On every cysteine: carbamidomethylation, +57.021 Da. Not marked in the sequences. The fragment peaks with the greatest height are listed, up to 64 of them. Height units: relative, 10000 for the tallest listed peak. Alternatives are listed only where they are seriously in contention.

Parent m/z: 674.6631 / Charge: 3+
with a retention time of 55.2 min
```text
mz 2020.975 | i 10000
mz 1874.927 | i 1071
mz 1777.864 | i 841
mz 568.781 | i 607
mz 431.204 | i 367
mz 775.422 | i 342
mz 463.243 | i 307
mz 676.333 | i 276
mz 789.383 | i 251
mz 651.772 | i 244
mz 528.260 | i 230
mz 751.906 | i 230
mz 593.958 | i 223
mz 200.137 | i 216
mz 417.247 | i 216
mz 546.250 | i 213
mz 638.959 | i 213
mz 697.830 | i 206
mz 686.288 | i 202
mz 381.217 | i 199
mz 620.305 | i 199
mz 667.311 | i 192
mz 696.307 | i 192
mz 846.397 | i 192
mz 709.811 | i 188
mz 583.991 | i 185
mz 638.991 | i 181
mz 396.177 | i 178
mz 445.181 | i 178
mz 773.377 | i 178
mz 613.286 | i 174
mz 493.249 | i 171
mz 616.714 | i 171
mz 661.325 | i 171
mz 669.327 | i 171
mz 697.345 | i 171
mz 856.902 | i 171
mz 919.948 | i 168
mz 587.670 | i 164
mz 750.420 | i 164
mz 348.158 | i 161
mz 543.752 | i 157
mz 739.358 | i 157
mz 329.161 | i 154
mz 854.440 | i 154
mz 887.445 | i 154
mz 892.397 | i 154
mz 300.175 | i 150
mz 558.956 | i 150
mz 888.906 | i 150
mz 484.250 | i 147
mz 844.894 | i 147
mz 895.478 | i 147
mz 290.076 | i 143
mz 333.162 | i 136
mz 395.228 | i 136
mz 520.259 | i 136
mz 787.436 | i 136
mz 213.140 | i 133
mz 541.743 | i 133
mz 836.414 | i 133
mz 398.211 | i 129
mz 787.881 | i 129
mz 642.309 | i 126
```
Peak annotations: 395.228 (y3 +FTK) | 520.259 (y9++) | 568.781 (y10++ +P) | 789.383 (y14++) | 1777.864 (y16 +SL) | 1874.927 (y17 +P)
Candidates, best first:
* FPSLTEPNPSYHGISFTK, 0.90
Elemental formula: C94H136N22O28 | Monoisotopic mass: 2020.9894 Da | Precursor mass error: -10.9 ppm | Matched intensity: 13% | Backbone bonds with an ion: 6 of 17 | Precursor neutral mass: 2020.967 Da | Order not shown by the fragments: S3-L4, T5-N8, S10-S15, F16-K18

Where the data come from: The digestion used trypsin.